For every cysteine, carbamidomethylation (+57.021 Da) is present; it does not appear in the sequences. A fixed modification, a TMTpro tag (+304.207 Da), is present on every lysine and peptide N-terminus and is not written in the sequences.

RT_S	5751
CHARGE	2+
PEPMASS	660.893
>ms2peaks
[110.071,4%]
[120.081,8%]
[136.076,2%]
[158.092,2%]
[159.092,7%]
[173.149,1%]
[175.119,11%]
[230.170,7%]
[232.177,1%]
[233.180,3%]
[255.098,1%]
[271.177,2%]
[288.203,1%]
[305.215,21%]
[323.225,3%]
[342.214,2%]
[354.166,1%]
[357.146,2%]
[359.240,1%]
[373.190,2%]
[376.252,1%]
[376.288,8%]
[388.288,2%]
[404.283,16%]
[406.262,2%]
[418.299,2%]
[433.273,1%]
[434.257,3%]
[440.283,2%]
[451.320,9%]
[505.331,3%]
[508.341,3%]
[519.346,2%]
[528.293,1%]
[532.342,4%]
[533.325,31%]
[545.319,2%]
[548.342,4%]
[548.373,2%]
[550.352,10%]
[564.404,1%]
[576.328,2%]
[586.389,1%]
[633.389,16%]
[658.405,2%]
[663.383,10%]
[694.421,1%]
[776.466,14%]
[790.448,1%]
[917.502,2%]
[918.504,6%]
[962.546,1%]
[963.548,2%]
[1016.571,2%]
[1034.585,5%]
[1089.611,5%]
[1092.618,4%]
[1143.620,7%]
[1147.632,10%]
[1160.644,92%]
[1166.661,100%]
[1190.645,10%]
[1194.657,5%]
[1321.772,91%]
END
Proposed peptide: VQMLWALR
Match confidence: 0.99
Could also be: none found
Chemical formula: C55[13C]7H102N14[15N]2O13S | Intensity explained: 19% | Backbone bonds with an ion: 7 of 7 | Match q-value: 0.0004 | Measured neutral mass: 1319.771 Da | Order not fixed by the main ion series: none
Peak assignments: y1 at 175.119, y2 at 288.203, y3 at 359.240, y4 at 545.319, y5 at 658.405, y7 at 917.502, b1 at 404.283, b2 at 532.342, b3 at 663.383, b4 at 776.466, b5 at 962.546, y1-NH3 at 158.092, y2-NH3 at 271.177, y3-NH3 at 342.214, y4-NH3 at 528.293, a1 at 376.288, immonium W at 159.092, intact tag at 305.215

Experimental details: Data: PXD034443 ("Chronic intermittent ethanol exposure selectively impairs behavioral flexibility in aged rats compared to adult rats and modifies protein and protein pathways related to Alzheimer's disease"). Species of origin: Rattus norvegicus. Conditions of this sample: material: hippocampus; time: young adult (8 weeks old at start); tmt mix: ethanol gavage and water gavage rats; fraction: 1. Peptides were produced with trypsin as the protease. Instrument | Q Exactive HF.